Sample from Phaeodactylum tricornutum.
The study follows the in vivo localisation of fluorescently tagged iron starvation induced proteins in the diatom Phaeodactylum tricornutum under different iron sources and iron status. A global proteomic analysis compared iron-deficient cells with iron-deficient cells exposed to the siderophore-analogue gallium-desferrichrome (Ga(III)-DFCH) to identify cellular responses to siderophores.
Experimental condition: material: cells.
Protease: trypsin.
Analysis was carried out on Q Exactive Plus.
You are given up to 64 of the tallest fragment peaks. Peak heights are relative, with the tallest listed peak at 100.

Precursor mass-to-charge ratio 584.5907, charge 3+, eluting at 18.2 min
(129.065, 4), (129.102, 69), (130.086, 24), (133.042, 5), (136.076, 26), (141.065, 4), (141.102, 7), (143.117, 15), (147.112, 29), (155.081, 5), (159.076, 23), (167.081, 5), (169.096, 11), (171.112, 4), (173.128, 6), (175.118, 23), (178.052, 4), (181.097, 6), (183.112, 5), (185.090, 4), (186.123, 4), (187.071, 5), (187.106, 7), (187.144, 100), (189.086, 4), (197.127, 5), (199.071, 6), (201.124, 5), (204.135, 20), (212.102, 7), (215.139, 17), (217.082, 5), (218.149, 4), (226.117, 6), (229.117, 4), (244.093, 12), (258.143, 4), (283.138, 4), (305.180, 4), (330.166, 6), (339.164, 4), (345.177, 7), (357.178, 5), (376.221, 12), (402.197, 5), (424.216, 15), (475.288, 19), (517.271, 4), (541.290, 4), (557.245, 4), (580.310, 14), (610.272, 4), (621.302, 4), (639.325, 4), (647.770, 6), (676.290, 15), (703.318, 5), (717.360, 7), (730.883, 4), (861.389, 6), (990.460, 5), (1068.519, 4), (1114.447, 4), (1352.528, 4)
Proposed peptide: TLDAGGSC[+57.0215]SGEHGVGYGK, probability 99%
Modifications: carbamidomethylation on C8 | Calculated monoisotopic mass: 1750.7581 Da | Precursor error: -4.4 ppm | Intensity explained: 65% | Cleavages seen: 10 of 17
Explained peaks:
129.065 → internal-AG
129.102 → y1-H2O
130.086 → y1-NH3
133.042 → imm(C(cam))
136.076 → imm(Y)
147.112 → y1
159.076 → internal-DA-CO
186.123 → y2-H2O
187.071 → internal-DA
187.106 → y2-NH3
187.144 → a2
197.127 → b2-H2O
201.124 → internal-LD-CO
204.135 → y2
215.139 → b2
229.117 → internal-LD
244.093 → internal-DAG
330.166 → b3
357.178 → internal-LDAG
424.216 → y4
580.310 → y6
610.272 → y12-H2O 2+
647.770 → y13 2+
676.290 → y14 2+
717.360 → y7
990.460 → y10